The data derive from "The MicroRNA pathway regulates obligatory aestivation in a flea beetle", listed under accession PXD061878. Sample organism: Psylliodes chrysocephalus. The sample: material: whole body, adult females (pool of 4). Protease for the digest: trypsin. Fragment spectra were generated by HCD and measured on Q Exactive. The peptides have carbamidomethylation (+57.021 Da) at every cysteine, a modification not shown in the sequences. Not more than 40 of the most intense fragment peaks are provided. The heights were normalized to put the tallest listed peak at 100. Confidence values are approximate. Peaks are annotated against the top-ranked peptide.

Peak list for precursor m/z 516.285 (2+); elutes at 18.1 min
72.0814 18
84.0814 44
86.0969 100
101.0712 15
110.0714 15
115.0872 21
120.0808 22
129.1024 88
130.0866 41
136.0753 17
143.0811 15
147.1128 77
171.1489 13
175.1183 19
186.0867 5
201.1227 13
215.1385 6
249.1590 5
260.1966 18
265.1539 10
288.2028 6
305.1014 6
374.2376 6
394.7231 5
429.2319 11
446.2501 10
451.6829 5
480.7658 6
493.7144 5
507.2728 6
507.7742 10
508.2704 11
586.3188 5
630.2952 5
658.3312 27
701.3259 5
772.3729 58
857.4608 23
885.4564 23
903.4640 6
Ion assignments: 86.0969 immonium L/I; 129.1024 y(1)-H2O; 147.1128 y(1); 772.3729 b(7); 84.0814 immonium K-NH3; 130.0866 y(1)-NH3; 658.3312 b(6); 885.4564 b(8); 857.4608 a(8); 120.0808 immonium F; 115.0872 a(2); 260.1966 y(2); 143.0811 b(2); 507.7742 parent-NH3++; 446.2501 b(4); 374.2376 y(3); 480.7658 y(8)++; 586.3188 y(5)
Best hit: AAFRPDNLK - almost certain
Chemical formula: C46H74N14O13
Theoretical neutral mass: 1030.5560 Da
Intensity explained: 74%
Cleavages seen: 6 of 8
Protein match: GH18 domain-containing protein (PSYICH_LOCUS14919, A0A9P0D8C6)
Location: 203-211
Observed mass: 1030.555 Da